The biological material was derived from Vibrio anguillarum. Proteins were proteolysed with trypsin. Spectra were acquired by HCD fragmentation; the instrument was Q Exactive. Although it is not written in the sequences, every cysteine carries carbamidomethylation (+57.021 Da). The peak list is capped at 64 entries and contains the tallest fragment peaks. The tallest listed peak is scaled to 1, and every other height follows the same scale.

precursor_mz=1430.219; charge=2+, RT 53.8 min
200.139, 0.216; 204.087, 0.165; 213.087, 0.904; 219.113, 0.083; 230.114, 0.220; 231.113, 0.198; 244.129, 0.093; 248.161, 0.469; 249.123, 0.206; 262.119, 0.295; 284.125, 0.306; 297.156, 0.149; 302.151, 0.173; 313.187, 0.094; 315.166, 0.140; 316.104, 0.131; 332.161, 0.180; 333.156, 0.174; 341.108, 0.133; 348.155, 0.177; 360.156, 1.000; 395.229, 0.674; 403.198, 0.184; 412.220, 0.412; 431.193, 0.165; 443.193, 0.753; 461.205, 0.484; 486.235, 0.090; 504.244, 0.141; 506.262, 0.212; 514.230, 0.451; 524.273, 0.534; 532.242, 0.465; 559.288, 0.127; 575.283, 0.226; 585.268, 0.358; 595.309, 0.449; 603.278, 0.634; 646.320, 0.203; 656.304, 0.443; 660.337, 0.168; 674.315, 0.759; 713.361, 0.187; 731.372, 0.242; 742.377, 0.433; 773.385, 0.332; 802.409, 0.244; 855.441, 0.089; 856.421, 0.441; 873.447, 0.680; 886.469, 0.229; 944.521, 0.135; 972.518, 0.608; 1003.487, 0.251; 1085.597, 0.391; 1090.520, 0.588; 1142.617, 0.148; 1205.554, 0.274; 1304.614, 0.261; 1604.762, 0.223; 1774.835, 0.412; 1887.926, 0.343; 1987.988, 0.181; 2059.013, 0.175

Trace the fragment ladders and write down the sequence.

Precursor at m/z 1430.219 and 2+, hence neutral mass 2858.423 Da.

Starting from water plus a proton (19.018), the y series reads from the C-terminus:
y2 248.161: +229.143 = a mass that would fit K + T
y3 395.229: +147.068 = F
y4 524.273: +129.044 = E
y5 595.309: +71.036 = A
y6 742.377: +147.068 = F
y7 856.421: +114.044 = N
y8 1003.487: +147.066 = F
y9 1090.520: +87.033 = S
y10 1205.554: +115.034 = D
y11 1304.614: +99.060 = V
y 1774.835: +470.221 = an unassigned stretch
y 1887.926: +113.091 = L/I
Last y ion to whole peptide (MH+): 971.50 = an unassigned stretch

Reading from the N-terminal end, the b series starts at a proton (1.007):
b2 200.139: +199.132 = a mass that would fit A + K
b4 412.220: +212.081 = a mass that would fit D + P
b5 559.288: +147.068 = F
b6 660.337: +101.049 = T
b7 731.372: +71.035 = A
b8 802.409: +71.037 = A
b9 873.447: +71.038 = A
b10 972.518: +99.071 = V
b11 1085.597: +113.079 = L/I
b12 1142.617: +57.020 = G

b 1142.617 plus y 1304.614 differs from the neutral mass plus two protons by 413.21 = an unassigned stretch

What the steps support is [199.132 Da][212.081 Da]FTAAAVLG[413.21 Da]VDSFNFAEF[229.143 Da]; they leave the rest open. L = Leu or Ile.

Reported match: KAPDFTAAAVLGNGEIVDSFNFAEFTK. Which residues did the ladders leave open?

KA weighs 199.132, for the gap of 199.132.
PD weighs 212.080, for the gap of 212.081.
NGEI weighs 413.191, for the gap of 413.21.
TK weighs 229.143, for the gap of 229.143.
The peptide's calculated mass is 2858.413 Da.

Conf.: 99%
Annotated peaks: 200.139 = b_2; 213.087 = PD internal; 219.113 = FA internal; 231.113 = FT-H2O internal; 244.129 = TAA internal; 248.161 = y_2; 249.123 = FT internal; 262.119 = FN internal; 284.125 = APD internal; 313.187 = AAAV internal; 315.166 = TAAA internal; 333.156 = NFA internal; 348.155 = FAE internal; 360.156 = PDF internal; 395.229 = y_3; 412.220 = b_4; 431.193 = APDF internal; 461.205 = PDFT internal; 506.262 = y_4-H2O; 524.273 = y_4; 532.242 = PDFTA internal; 559.288 = b_5; 595.309 = y_5; 603.278 = PDFTAA internal; 660.337 = b_6; 713.361 = b_7-H2O; 731.372 = b_7; 742.377 = y_6; 802.409 = b_8; 855.441 = b_9-H2O; 856.421 = y_7; 873.447 = b_9; 944.521 = a_10; 972.518 = b_10; 1003.487 = y_8; 1085.597 = b_11; 1090.520 = y_9; 1142.617 = b_12; 1205.554 = y_10; 1304.614 = y_11; 1774.835 = y_16; 1887.926 = y_17